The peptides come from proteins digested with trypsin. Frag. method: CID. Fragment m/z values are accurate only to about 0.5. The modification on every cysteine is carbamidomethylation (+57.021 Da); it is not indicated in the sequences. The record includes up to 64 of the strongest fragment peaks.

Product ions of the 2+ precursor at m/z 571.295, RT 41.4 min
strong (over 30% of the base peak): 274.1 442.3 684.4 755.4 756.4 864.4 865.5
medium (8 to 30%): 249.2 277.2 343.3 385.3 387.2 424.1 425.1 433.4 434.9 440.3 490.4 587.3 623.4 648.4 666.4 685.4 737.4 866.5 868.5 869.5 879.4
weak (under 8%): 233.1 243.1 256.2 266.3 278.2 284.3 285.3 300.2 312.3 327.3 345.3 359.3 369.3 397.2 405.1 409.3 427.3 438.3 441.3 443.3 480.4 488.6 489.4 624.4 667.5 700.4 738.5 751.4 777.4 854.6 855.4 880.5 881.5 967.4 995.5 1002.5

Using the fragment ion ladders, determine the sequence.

The precursor ion (m/z 571.295, charge 2+) has a neutral mass of 1140.575 Da.

y series read C-terminus first; origin at water plus a proton (19.018):
y2 284.3: +265.3 = a gap, perhaps H + K/Q
y3 385.3: +101.0 = T
y4 442.3: +57.0 = G
y6 684.4: +242.1 = a gap, perhaps E + L/I, or K/Q + N
y7 755.4: +71.0 = A
y8 868.5: +113.1 = L/I
Last y ion to MH+: 273.1 = a gap, perhaps C(+57.02) + L/I, or S + W

b ladder, read from the N-terminal end, beginning with a proton (1.007):
b ion 274.1: +273.1 = a gap, perhaps C(+57.02) + L/I, or S + W
b ion 387.2: +113.1 = L/I
b ion 587.3: +200.1 = a gap, perhaps A + E, or L/I + S, or T + V
b ion 700.4: +113.1 = L/I
b ion 995.5: +295.1 = a gap that this step does not resolve
From the final b ion to the whole peptide (MH+ minus water): 128.1 = K/Q

From b 587.3, y 684.4 and the neutral mass: 129.1 = E
From b 995.5, y 284.3 and the neutral mass: 137.2 = H

Partial sequence: [273.1]LAELGTH(K/Q). Mass does not tell L from I, so L stands for either.

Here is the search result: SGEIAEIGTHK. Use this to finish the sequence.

The gap of 273.1 is SGE, calculated 273.096.
Total: 1140.578 Da calculated, 1140.575 Da from the precursor.

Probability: 0.99
Ion assignments:
755.4 → y(7)
684.4 → y(6)
442.3 → y(4)
756.4 → y(7) iso1
274.1 → b(3)
868.5 → y(8)
490.4 → y(9)-H2O^2
434.9 → y(8)^2
737.4 → y(7)-H2O
685.4 → y(6) iso1
666.4 → y(6)-H2O
387.2 → b(4)
385.3 → y(3)
869.5 → y(8) iso1
587.3 → b(6)
440.3 → b(5)-H2O
359.3 → a(4)
995.5 → b(10)
443.3 → y(4) iso1
700.4 → b(7)
266.3 → y(2)-H2O
256.2 → b(3)-H2O
284.3 → y(2)